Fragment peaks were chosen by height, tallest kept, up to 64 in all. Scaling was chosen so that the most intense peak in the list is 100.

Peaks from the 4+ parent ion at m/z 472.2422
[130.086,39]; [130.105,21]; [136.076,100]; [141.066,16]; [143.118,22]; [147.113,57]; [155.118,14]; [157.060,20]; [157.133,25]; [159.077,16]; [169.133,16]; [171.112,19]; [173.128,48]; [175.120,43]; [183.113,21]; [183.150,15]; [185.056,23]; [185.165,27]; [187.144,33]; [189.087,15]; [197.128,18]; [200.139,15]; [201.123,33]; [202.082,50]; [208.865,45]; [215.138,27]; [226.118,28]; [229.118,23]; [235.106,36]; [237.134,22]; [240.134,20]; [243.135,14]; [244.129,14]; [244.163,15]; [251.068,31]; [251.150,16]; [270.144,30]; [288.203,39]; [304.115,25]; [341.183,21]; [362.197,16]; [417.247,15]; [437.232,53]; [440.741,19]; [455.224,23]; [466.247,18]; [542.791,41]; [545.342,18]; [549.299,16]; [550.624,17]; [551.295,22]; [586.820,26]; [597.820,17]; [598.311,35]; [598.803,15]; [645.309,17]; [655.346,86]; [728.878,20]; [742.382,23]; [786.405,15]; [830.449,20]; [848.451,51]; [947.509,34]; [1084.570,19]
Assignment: SNLDFPQHVSTDKEIR, probability 0.99
Mods: none | Calculated mass: 1884.9330 Da | Share of listed intensity explained: 35% | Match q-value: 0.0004 | Neutral mass: 1884.940 Da
Fragment annotation: 655.346 = y(11)^2, 437.232 = y(11)^3, 848.451 = y(7), 202.082 = b(2), 175.120 = y(1), 542.791 = y(9)^2, 288.203 = y(2), 598.311 = y(10)-17^2, 947.509 = y(8), 304.115 = int. STD, 185.056 = b(2)-17, 830.449 = y(7)-18, 728.878 = y(12)^2, 1084.570 = y(9), 545.342 = y(4), 597.820 = y(10)-18^2, 362.197 = y(9)^3, 417.247 = y(3), 786.405 = y(13)^2

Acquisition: In terms of species, the sample is from Pocillopora acuta. Conditions of this sample: material: whole larvae (pool of 10); time: planula larva. The proteins had been digested by trypsin. Data were collected with HCD fragmentation on Q Exactive HF.